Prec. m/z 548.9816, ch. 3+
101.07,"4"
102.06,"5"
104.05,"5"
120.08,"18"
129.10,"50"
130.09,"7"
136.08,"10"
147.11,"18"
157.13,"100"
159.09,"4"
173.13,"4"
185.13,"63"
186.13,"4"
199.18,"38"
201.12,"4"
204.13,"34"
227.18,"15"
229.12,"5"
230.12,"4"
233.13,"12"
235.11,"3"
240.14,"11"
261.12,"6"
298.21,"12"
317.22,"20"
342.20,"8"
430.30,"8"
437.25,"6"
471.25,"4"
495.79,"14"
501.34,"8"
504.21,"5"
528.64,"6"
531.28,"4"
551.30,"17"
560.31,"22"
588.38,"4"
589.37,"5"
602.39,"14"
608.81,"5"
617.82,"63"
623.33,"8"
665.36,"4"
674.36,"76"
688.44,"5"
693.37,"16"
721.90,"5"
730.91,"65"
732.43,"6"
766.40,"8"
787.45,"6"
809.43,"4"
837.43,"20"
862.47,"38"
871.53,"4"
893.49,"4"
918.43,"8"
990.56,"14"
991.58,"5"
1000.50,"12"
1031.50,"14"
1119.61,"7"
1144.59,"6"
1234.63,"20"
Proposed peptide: ALLIDEKMETALLGK (confidence 99%)
PTMs: none
Elemental formula: C73H129N17O23S
Precursor mass error: +3.8 ppm
Share of listed intensity explained: 78%
Bonds covered: 13 of 14
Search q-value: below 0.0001
Protein: Uncharacterized protein (MMP0276, Q6M0J4)
Position in protein: 187-201
Organism: Methanococcus maripaludis
What each peak is:
102.06  imm E
104.05  imm M
129.10  y1-18
130.09  y1-17
147.11  y1
157.13  a2
185.13  b2
186.13  y2-18
199.18  LL-28 internal
201.12  ID-28 internal
204.13  y2
227.18  LL internal
229.12  ID internal
298.21  b3
317.22  y3
342.20  LID internal
430.30  y4
471.25  LIDE internal
495.79  y9^2+
501.34  y5
551.30  y10-18^2+
560.31  y10^2+
602.39  y6
608.81  y11-18^2+
617.82  y11^2+
665.36  y12-18^2+
674.36  y12^2+
721.90  y13-18^2+
730.91  y13^2+
787.45  y14^2+
862.47  y8
990.56  y9
1119.61  y10
1144.59  b10
1234.63  y11

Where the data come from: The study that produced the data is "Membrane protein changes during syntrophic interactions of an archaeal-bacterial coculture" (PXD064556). The study covers Nitratidesulfovibrio vulgaris str. Hildenborough and Methanococcus maripaludis S2. Sample conditions: treatment: monoculture; material: whole cells; medium: CCMA medium, anaerobic, 37 °C; time: stationary phase. Cleavage enzyme: trypsin. Fragmentation was carried out by HCD, with Orbitrap Exploris 480 as the instrument.